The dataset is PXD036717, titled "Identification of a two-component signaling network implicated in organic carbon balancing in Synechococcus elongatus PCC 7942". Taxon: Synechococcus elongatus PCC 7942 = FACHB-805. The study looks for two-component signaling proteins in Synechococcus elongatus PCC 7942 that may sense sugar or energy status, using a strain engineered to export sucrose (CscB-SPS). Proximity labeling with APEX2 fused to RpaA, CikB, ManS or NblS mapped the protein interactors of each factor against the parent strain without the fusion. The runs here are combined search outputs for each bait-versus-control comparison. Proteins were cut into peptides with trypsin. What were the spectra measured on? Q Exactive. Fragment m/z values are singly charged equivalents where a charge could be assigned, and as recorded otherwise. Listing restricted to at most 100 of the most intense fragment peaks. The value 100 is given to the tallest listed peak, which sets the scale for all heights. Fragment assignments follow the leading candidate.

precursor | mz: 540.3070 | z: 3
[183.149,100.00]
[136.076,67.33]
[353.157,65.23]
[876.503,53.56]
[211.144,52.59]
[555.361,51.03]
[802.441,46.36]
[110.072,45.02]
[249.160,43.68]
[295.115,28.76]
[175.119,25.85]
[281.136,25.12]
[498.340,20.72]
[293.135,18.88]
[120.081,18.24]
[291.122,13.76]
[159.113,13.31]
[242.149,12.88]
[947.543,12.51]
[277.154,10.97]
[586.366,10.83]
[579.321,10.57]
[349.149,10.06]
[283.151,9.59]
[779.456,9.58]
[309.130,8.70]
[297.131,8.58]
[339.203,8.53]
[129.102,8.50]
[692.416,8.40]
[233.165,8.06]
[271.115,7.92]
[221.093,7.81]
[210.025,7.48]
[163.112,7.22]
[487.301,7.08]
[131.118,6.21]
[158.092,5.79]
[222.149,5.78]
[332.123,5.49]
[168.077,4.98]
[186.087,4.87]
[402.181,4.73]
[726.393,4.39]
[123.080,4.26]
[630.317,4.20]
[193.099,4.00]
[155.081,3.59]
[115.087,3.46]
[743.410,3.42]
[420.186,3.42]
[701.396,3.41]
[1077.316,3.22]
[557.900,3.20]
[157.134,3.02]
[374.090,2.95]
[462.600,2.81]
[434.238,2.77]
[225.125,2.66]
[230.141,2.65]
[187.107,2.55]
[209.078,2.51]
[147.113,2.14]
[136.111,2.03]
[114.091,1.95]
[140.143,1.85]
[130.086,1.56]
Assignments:
175.119,y1
498.340,y4
555.361,y5
692.416,y6
779.456,y7
876.503,y8
947.543,y9
211.144,b2
743.410,b7
158.092,y1-NH3
183.149,a2
155.081,internal GP
186.087,internal QG
193.099,internal GY-CO
221.093,internal GY
242.149,internal IQ
339.203,internal PIQ
349.149,internal QGY
420.186,internal QGYA
110.072,imm(H)
136.076,imm(Y)
Candidate: LPIQGYAPSHGPLIR
Probability correct: 99%
PTMs: none
Formula: C75H119N21O19
Monoisotopic mass: 1617.8991 Da
Bond coverage: 8 of 14
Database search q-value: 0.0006
Stretches of unproven order: L1-P2, I3-Y6, P12-I14